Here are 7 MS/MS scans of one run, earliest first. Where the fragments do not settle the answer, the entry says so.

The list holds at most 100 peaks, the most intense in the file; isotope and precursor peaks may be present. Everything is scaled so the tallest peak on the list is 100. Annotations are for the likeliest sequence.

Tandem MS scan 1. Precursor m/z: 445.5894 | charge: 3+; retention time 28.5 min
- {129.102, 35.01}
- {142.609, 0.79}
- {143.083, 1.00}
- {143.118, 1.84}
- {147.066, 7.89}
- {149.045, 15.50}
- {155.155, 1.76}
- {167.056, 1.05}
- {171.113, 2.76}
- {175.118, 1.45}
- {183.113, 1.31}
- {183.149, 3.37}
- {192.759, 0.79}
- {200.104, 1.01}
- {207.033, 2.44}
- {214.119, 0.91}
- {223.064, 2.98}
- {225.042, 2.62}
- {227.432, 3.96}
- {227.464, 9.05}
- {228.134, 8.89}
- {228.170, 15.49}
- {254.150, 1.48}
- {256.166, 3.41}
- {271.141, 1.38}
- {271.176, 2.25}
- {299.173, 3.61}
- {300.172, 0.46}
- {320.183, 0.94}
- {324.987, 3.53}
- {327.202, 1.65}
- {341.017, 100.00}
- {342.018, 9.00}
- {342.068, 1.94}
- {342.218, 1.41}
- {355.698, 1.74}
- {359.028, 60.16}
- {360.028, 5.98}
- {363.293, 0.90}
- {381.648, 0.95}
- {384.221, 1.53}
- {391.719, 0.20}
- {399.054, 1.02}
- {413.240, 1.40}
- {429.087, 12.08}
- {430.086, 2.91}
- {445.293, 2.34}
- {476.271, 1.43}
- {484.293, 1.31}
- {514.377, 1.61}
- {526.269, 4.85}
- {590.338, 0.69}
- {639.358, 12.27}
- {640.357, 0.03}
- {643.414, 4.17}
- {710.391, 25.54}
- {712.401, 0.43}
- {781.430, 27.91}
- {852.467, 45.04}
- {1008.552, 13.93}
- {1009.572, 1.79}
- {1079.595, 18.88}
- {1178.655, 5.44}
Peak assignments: 175.118 is y1 | 710.391 is y5 | 355.698 is y5++ | 781.430 is y6 | 476.271 is y8++ | 1008.552 is y9 | 228.134 is b2 | 327.202 is b3 | 384.221 is b4 | 271.176 is y2-NH3
Interpretation: LNVGGLAH[+57.0215]EVLR
Confidence: tentative
Runners-up: LNVGGLAHE[+57.0215]VLR (doubtful)
Too few site-determining ions to place the modification firmly.
Precursor neutral mass: 1333.746 Da

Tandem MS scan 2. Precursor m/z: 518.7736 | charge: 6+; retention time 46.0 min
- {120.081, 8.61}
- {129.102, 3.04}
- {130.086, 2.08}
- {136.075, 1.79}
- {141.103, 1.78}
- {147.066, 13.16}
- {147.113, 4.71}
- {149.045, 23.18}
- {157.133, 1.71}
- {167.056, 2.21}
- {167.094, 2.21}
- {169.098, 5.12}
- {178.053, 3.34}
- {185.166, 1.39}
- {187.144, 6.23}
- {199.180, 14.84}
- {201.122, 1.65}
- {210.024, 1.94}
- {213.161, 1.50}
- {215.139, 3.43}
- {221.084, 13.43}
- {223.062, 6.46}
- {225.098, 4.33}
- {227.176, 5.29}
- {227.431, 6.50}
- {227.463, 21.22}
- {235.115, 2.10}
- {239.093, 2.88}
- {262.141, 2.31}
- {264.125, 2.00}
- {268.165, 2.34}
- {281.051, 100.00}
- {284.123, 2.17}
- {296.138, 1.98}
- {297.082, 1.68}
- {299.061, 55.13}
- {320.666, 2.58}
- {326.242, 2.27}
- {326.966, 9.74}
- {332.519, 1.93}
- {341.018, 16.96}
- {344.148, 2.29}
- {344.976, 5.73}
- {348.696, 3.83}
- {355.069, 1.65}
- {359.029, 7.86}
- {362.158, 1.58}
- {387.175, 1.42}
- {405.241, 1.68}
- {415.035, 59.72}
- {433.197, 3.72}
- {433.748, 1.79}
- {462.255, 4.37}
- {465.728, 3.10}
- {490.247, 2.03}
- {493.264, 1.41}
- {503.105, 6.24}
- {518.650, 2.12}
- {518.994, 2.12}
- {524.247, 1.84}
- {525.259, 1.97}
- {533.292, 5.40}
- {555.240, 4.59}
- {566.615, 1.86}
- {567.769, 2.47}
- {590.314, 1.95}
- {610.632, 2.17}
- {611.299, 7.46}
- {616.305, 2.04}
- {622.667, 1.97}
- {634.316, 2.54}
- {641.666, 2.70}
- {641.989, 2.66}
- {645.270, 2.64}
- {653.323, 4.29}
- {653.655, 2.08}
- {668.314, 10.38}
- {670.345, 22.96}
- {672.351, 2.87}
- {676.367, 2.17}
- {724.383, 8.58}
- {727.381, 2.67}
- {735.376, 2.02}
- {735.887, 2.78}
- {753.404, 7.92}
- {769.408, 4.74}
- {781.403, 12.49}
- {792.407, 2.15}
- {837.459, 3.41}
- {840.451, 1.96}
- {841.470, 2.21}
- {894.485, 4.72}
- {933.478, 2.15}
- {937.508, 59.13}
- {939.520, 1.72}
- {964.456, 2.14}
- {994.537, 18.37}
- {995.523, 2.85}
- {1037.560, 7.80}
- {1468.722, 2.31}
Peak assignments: 147.113 is y1 | 262.141 is y2 | 462.255 is y4 | 533.292 is y5 | 670.345 is y6 | 769.408 is y7 | 840.451 is y8 | 937.508 is y9 | 1468.722 is y14 | 490.247 is y14+++ | 610.632 is y17+++ | 634.316 is y18+++ | 227.176 is b2 | 668.314 is b5 | 781.403 is b6 | 894.485 is b7 | 641.666 is b17+++ | 724.383 is b19+++ | 129.102 is y1-H2O | 130.086 is y1-NH3 | 653.323 is y6-NH3 | 199.180 is a2 | 753.404 is a6 | 268.165 is int. PAV | 284.123 is int. PAD | 326.242 is int. LLV | 344.148 is int. SHH-H2O | 362.158 is int. SHH | 433.197 is int. ASHH | 120.081 is imm. F
Interpretation: LLSH[+57.0215]C[+57.0215]LLVTLASHHPADFTPAVHASLDK
Confidence: tentative
Runners-up: [+57.0215]-LLSHC[+57.0215]LLVTLASHHPADFTPAVHASLDK (doubtful)
Too few site-determining ions to place the modification firmly.
Precursor neutral mass: 3106.598 Da

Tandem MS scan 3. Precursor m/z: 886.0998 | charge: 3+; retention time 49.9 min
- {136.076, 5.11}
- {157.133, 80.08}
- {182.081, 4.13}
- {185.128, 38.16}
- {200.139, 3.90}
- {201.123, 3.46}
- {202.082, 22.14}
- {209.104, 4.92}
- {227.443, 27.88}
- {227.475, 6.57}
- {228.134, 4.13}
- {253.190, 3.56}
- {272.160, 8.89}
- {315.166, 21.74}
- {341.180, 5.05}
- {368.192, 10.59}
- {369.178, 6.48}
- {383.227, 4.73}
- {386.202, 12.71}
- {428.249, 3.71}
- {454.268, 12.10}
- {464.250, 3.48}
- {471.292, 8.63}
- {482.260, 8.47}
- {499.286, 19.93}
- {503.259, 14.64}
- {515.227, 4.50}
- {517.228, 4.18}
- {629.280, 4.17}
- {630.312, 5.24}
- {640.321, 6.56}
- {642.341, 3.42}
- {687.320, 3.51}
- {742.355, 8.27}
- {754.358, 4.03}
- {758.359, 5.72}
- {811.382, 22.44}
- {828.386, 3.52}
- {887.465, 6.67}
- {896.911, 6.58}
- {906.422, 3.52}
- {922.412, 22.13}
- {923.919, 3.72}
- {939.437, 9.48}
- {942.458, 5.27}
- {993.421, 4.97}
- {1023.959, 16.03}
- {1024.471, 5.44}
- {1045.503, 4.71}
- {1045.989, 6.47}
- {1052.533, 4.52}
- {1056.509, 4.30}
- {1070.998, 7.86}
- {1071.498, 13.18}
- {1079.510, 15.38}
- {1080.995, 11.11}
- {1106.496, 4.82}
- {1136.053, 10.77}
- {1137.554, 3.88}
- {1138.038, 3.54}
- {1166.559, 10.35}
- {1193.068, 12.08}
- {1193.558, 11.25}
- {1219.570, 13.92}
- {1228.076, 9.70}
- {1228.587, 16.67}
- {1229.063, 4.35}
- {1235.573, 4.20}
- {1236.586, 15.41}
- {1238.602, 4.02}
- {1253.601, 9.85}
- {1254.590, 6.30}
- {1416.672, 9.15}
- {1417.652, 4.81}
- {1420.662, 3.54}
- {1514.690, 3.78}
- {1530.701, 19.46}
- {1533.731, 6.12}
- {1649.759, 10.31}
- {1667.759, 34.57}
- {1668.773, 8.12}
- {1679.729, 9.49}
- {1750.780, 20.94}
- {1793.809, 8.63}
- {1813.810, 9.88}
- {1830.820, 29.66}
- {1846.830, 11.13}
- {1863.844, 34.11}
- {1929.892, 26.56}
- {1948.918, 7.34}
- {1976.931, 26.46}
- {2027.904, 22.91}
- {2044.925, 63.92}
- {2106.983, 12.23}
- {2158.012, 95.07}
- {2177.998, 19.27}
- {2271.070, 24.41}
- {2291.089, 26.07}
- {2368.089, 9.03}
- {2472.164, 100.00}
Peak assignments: 182.081 is y1 | 503.259 is y4 | 640.321 is y5 | 754.358 is y6 | 811.382 is y7 | 939.437 is y8 | 1052.533 is y9 | 1166.559 is y10 | 1253.601 is y11 | 1416.672 is y12 | 1530.701 is y13 | 1667.759 is y14 | 1830.820 is y15 | 1929.892 is y16 | 2044.925 is y17 | 2158.012 is y18 | 1079.510 is y18++ | 2271.070 is y19 | 1136.053 is y19++ | 1193.068 is y20++ | 2472.164 is y21 | 1236.586 is y21++ | 185.128 is b2 | 272.160 is b3 | 386.202 is b4 | 499.286 is b5 | 2291.089 is b20 | 922.412 is y8-NH3 | 1235.573 is y11-H2O | 1649.759 is y14-H2O | 1813.810 is y15-NH3 | 2027.904 is y17-NH3 | 1070.998 is y18-NH3++ | 2368.089 is y20-NH3 | 1228.076 is y21-NH3++ | 368.192 is b4-H2O | 369.178 is b4-NH3 | 482.260 is b5-NH3 | 157.133 is a2 | 471.292 is a5 | 200.139 is int. NL-CO | 201.123 is int. LS | 202.082 is int. SN | 209.104 is int. HA | 228.134 is int. NL | 315.166 is int. LSN | 428.249 is int. LSNL | 515.227 is int. DVYH | 136.076 is imm. Y | 1071.498 is y18-NH3++ M+1 | 1228.587 is y21-NH3++ M+1 | 1668.773 is y14 M+1
Interpretation: ALSNLIDVYHNYSNIQGNHHALY
Confidence: confident
Runners-up: nothing close
Theoretical neutral mass: 2655.2830 Da | Bond coverage: 20 of 22 | Protein's organism: Mus musculus | Precursor neutral mass: 2655.278 Da | Peptide ends: one end was not made by the enzyme

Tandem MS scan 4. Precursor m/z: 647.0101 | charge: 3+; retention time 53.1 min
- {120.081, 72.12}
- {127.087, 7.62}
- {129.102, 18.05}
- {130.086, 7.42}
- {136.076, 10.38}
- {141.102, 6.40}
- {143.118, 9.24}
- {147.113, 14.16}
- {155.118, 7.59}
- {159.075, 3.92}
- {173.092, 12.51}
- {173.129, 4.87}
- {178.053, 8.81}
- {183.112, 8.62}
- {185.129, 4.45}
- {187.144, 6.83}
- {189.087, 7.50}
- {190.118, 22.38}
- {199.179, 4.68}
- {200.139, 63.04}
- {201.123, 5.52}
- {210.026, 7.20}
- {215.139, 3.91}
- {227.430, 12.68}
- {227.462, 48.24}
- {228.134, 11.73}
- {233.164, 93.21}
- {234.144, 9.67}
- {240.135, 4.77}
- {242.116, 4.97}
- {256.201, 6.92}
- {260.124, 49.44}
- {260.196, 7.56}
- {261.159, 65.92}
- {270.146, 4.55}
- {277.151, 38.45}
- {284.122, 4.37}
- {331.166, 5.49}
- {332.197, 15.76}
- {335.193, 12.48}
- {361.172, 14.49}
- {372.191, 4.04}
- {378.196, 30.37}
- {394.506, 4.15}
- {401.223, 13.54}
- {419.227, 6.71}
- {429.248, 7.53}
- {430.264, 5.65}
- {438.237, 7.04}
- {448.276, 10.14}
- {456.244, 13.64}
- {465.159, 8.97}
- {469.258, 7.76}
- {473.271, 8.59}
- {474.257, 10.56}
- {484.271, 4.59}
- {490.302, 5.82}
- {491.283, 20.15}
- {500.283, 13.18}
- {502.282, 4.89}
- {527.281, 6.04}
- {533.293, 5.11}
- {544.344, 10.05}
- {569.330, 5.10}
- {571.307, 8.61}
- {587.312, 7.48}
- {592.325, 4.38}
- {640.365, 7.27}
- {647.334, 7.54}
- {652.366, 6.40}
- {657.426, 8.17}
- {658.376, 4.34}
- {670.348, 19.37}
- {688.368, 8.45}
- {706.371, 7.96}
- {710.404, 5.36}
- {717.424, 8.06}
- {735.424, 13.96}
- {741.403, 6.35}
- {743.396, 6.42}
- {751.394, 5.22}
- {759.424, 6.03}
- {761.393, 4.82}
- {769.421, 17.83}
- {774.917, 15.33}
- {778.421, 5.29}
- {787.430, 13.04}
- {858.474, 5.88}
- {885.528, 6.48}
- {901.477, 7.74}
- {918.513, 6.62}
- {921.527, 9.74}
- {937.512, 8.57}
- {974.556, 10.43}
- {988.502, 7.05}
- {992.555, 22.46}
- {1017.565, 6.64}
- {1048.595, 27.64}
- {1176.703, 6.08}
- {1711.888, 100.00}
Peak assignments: 147.113 is y1 | 260.196 is y2 | 187.144 is y3++ | 544.344 is y5 | 657.426 is y6 | 1048.595 is y9 | 1176.703 is y10 | 774.917 is y13++ | 1711.888 is y14 | 228.134 is b2 | 129.102 is y1-H2O | 130.086 is y1-NH3 | 200.139 is a2 | 465.159 is int. YED[+57.0215] | 136.076 is imm. Y
Interpretation: NIYED[+57.0215]AKYDIIGNILK
Confidence: tentative
Runners-up: NIYE[+57.0215]DAKYDIIGNILK (doubtful)
Too few site-determining ions to place the modification firmly.
Precursor neutral mass: 1938.008 Da

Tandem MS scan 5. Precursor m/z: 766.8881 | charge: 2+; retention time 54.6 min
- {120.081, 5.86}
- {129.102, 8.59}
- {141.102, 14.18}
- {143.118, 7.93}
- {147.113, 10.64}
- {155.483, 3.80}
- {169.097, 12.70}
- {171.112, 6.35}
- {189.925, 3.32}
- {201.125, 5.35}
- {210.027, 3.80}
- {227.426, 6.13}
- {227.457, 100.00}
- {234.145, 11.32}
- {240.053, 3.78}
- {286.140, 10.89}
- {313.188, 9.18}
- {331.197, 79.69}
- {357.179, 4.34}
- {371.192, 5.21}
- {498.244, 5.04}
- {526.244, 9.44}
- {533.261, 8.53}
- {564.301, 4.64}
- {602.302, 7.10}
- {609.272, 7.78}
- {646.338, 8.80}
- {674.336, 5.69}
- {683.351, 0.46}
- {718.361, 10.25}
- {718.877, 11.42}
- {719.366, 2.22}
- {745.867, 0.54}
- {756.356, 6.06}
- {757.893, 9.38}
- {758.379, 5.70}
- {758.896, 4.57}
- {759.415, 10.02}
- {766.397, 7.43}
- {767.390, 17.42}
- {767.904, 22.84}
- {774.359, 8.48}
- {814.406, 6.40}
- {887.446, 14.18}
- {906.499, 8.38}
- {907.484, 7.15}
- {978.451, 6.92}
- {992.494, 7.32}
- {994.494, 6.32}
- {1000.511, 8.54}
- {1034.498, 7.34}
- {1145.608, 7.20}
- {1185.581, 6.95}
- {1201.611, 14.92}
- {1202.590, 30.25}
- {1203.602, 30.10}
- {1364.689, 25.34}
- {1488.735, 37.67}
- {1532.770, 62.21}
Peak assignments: 147.113 is y1 | 234.145 is y2 | 331.197 is y3 | 533.261 is y5 | 646.338 is y6 | 759.415 is y7 | 906.499 is y8 | 1201.611 is y11 | 1364.689 is y12 | 718.361 is y13++ | 169.097 is b2 | 526.244 is b5 | 774.359 is b7 | 887.446 is b8 | 1000.511 is b9 | 1202.590 is b11 | 129.102 is y1-H2O | 313.188 is y3-H2O | 564.301 is y10-NH3++ | 674.336 is y12-NH3++ | 609.272 is b6-H2O | 756.356 is b7-H2O | 141.102 is a2 | 498.244 is a5 | 757.893 is precursor-H2O++ | 758.379 is precursor-NH3++ | 1532.770 is precursor | 201.125 is int. LS | 120.081 is imm. F | 1203.602 is b11 M+1
Interpretation: PAYGHTFILSDPSK
Confidence: confident
Runners-up: nothing close
Theoretical neutral mass: 1531.7671 Da | Bond coverage: 11 of 13 | Precursor neutral mass: 1531.762 Da | Peptide ends: one end was not made by the enzyme

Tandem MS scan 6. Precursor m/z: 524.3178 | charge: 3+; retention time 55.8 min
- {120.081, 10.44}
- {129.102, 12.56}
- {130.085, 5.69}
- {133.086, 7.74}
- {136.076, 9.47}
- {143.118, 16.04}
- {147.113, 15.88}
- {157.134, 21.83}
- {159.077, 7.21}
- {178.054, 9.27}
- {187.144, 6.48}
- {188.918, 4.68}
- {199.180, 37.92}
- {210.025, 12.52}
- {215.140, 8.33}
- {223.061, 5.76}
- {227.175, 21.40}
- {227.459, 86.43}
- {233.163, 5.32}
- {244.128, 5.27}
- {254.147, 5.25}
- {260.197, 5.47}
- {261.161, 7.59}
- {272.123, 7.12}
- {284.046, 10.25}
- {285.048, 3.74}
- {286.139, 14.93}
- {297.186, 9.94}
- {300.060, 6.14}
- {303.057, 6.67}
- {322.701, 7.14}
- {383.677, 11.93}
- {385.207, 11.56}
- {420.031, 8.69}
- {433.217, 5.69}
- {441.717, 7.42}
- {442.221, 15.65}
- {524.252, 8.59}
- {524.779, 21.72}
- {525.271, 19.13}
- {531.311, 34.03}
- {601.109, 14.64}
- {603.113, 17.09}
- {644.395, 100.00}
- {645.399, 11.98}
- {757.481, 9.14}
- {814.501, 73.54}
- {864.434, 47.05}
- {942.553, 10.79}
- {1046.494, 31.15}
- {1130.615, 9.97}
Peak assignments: 147.113 is y1 | 260.197 is y2 | 531.311 is y4 | 644.395 is y5 | 322.701 is y5++ | 757.481 is y6 | 814.501 is y7 | 942.553 is y9 | 227.175 is b2 | 129.102 is y1-H2O | 130.085 is y1-NH3 | 199.180 is a2 | 159.077 is int. TG | 187.144 is int. LT-CO | 215.140 is int. LT | 244.128 is int. D[+57.0215]V-CO | 272.123 is int. D[+57.0215]V | 286.139 is int. ID[+57.0215] | 385.207 is int. ID[+57.0215]V | 645.399 is y5 M+1
Interpretation: LLLTSTGAGIID[+57.0215]VIK
Confidence: leaning
Runners-up: nothing close
Precursor neutral mass: 1569.932 Da

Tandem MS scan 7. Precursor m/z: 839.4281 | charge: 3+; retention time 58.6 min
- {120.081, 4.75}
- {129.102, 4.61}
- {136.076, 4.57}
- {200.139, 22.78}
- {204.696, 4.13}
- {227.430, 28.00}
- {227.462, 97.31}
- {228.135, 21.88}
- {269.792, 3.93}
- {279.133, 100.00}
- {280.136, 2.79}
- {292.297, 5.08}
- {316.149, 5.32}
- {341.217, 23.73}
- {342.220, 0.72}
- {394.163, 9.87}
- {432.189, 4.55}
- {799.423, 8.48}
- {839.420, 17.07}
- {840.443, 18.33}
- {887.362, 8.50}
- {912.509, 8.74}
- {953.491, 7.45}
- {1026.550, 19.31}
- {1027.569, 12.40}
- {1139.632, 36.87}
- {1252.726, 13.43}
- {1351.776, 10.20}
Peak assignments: 279.133 is y2 | 394.163 is y3 | 228.135 is b2 | 341.217 is b3 | 1026.550 is b9 | 1139.632 is b10 | 1252.726 is b11 | 1351.776 is b12 | 200.139 is a2 | 316.149 is int. TVD | 136.076 is imm. Y | 280.136 is y2 M+1 | 342.220 is b3 M+1
Interpretation: NIILEEGKEILVGDVGQTVDDPY
Confidence: fairly confident
Runners-up: nothing close
Theoretical neutral mass: 2515.2694 Da | Bond coverage: 8 of 22 | Protein's organism: Mus musculus | Precursor neutral mass: 2515.262 Da | Peptide ends: one end was not made by the enzyme

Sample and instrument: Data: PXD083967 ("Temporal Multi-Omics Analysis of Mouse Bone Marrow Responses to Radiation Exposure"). Sampled organism(s): Mus musculus. Conditions of this sample: strain: C57BL/6; material: bone marrow; method: proteomics LC-MS/MS, Orbitrap Exploris 240. Protein digestion was performed with trypsin.